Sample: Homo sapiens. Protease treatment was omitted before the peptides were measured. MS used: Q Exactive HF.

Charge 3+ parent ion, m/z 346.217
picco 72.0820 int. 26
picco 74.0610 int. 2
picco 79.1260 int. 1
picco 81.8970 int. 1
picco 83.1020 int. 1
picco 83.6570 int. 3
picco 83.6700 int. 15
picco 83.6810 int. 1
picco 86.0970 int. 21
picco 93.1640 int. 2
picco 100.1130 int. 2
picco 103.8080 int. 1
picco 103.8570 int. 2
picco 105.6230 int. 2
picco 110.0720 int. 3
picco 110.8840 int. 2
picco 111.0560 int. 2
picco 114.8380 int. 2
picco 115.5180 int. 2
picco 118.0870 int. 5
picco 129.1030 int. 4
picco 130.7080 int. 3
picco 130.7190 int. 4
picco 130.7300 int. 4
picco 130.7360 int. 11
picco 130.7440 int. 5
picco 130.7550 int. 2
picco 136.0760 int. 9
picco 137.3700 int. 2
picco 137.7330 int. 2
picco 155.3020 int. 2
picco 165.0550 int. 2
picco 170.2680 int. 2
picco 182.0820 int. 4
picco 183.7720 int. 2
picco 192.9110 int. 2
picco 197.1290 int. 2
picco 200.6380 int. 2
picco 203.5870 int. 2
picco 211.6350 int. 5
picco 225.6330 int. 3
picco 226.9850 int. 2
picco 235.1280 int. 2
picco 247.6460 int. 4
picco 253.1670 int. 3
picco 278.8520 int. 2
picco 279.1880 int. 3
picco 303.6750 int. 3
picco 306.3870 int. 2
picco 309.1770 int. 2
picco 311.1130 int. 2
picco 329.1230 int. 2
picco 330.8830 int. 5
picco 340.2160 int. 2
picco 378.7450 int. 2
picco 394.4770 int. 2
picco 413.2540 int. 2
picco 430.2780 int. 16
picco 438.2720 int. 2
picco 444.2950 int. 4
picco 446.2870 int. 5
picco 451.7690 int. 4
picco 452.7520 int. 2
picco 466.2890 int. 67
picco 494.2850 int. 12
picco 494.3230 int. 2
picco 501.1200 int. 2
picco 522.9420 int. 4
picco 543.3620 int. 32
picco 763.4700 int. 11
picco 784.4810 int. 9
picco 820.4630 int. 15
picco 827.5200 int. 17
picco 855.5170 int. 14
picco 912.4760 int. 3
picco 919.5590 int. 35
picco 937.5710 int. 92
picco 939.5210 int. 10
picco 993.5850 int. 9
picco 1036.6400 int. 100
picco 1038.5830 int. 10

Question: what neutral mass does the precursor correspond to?
Result 1035.629 Da; calc: (m/z − 1.00728) × 3.

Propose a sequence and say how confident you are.
VRTHIRVGV (confidence 99%)

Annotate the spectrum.
72.0820 = immonium V, 74.0610 = immonium T, 86.0970 = immonium L/I, 110.0720 = immonium H, 118.0870 = y1, 247.6460 = b4++, 340.2160 = parent-H2O+++, 413.2540 = y4-NH3, 430.2780 = y4, 451.7690 = b8-NH3++, 466.2890 = a4, 494.2850 = b4, 543.3620 = y5, 763.4700 = b6, 919.5590 = b8, 937.5710 = y8, 1036.6400 = parent

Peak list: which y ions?
y1, y4, y5 and y8.

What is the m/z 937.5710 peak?
Peak m/z 937.5710 -> y8: the last 8 residues (RTHIRVGV), charge 1+.